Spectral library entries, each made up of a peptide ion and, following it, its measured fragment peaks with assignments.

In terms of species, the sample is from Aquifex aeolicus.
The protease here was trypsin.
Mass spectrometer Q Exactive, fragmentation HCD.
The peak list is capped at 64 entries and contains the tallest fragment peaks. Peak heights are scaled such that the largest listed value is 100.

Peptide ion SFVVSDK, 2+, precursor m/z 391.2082
[207.11, 100.0] "a2"
[547.31, 52.1] "y5"
[349.17, 37.0] "y3"
[448.24, 29.0] "y4"
[517.31, 25.7]
[235.11, 22.7] "b2"
[568.27, 16.8]
[235.14, 15.1]
[680.37, 13.5]
[681.37, 13.2]
[185.16, 11.3]
[262.14, 11.3] "y2"
[244.17, 10.6]
[167.03, 9.9]
[389.25, 9.6]
[175.12, 9.1]
[215.14, 8.0]
[171.15, 6.4] "int. VV-28"
[667.28, 6.3]
[162.09, 6.2]
[199.14, 6.1] "int. VV"
[247.11, 6.1]
[500.29, 5.7]
[489.27, 5.5]
[219.15, 4.6] "int. FV-28"
[204.14, 4.5]
[193.10, 4.2]
[439.23, 4.2]
[319.16, 4.1]
[430.23, 4.0] "y4-18"
[278.15, 4.0]
[259.14, 3.9]
[538.24, 3.9]
[529.33, 3.3]
[356.07, 3.2]
[292.13, 2.9]
[276.17, 2.9]
[398.24, 2.9]
[331.16, 2.7] "y3-18"
[520.23, 2.7]
[694.38, 2.5] "y6"
[345.21, 2.5]
[197.13, 2.5]
[265.12, 2.5]
[499.30, 2.3]
[401.20, 2.3] "int. VVSD"
[150.03, 2.2]
[243.13, 2.2]
[213.16, 2.1]
[334.18, 2.1] "b3"
[168.07, 2.1]
[250.15, 2.1]
[226.15, 2.1]
[416.25, 2.0]
[247.14, 2.0] "int. FV"
[666.32, 1.8]
[235.09, 1.7]
[158.09, 1.7]
[417.25, 1.6]
[275.10, 1.6]
[550.26, 1.6]
[602.32, 1.6]
[226.12, 1.5]
[284.12, 1.5]
Est. probability: 0.99

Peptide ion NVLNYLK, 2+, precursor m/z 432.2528
[650.39, 100.0] "y5"
[186.12, 96.8] "a2"
[187.11, 56.3]
[604.35, 40.3]
[391.20, 38.0] "int. LNY"
[260.20, 35.6] "y2"
[230.13, 32.9]
[187.09, 32.0]
[228.13, 26.8]
[759.44, 23.9]
[537.30, 23.7] "y4"
[345.16, 23.2]
[169.10, 22.3]
[258.12, 21.3]
[233.16, 20.1]
[214.12, 18.8] "b2"
[601.37, 16.7]
[505.28, 16.0]
[423.26, 15.1] "y3"
[415.04, 12.4]
[749.45, 12.0] "y6"
[345.98, 11.7]
[374.24, 11.5]
[415.23, 10.5]
[210.95, 9.8]
[185.16, 9.5]
[342.18, 8.9]
[363.20, 8.5]
[159.09, 8.3]
[215.10, 8.1]
[346.97, 7.7]
[748.43, 7.7]
[199.18, 7.6]
[476.29, 7.5]
[344.98, 7.3]
[480.28, 6.8]
[387.71, 6.7]
[246.09, 6.7]
[208.95, 6.6]
[242.19, 6.5] "y2-18"
[170.06, 6.3]
[278.11, 6.1]
[362.03, 6.0]
[293.15, 5.4]
[520.28, 5.3] "y4-17"
[200.14, 5.2]
[504.28, 4.7] "int. LNYL"
[387.21, 4.4]
[175.12, 4.3]
[193.10, 4.2]
[265.15, 4.2]
[231.11, 4.1]
[327.20, 4.1] "b3"
[201.12, 4.0]
[542.29, 4.0]
[430.25, 3.8]
[249.16, 3.8]
[250.12, 3.8]
[500.25, 3.6]
[361.18, 3.6]
[371.23, 3.5]
[570.26, 3.5]
[483.22, 3.5]
[370.25, 3.5]
Est. probability: 0.99

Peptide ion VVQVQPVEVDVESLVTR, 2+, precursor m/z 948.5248
[1342.72, 100.0] "y12"
[327.20, 49.1] "b3"
[1470.78, 14.7] "y13"
[228.13, 14.4] "int. VQ"
[426.27, 14.1] "b4"
[1453.76, 12.6] "y13-17"
[1569.85, 10.8] "y14"
[199.14, 9.6] "b2"
[356.19, 9.1] "int. QVQ"
[1146.60, 8.6] "y10"
[918.49, 7.7] "y8"
[1017.56, 7.1] "y9"
[171.15, 6.9] "a2"
[803.46, 6.8] "y7"
[338.18, 6.0]
[726.89, 5.9] "y13-18^2+"
[554.33, 5.4] "b5"
[455.26, 4.8] "int. VQVQ"
[200.14, 4.5] "int. VQ-28"
[1245.67, 3.8] "y11"
[339.16, 3.7]
[211.11, 3.7]
[671.86, 3.5] "y12^2+"
[1006.47, 3.4]
[398.28, 3.2] "a4"
[575.35, 3.1] "y5"
[1452.77, 3.0] "y13-18"
[443.30, 2.9]
[355.20, 2.7]
[840.45, 2.7] "y15-18^2+"
[183.11, 2.6]
[704.39, 2.6] "y6"
[1005.97, 2.5]
[276.17, 2.0] "y2"
[326.17, 2.0] "int. PVE"
[980.47, 1.9]
[973.97, 1.9]
[438.23, 1.9]
[1822.83, 1.6]
[245.16, 1.6]
[375.24, 1.6] "y3"
[175.12, 1.6] "y1"
[223.16, 1.4]
[502.21, 1.3]
[169.13, 1.3] "int. PV-28"
[256.13, 1.3]
[1325.71, 1.3] "y12-18 M+1"
[1680.86, 1.2]
[1324.70, 1.2] "y12-18"
[832.43, 1.2]
[288.12, 1.2]
[995.50, 1.2]
[251.15, 1.1]
[210.12, 1.1]
[197.13, 1.1] "int. PV"
[831.95, 1.1]
[526.33, 1.1] "a5"
[976.49, 1.0]
Est. probability: 0.99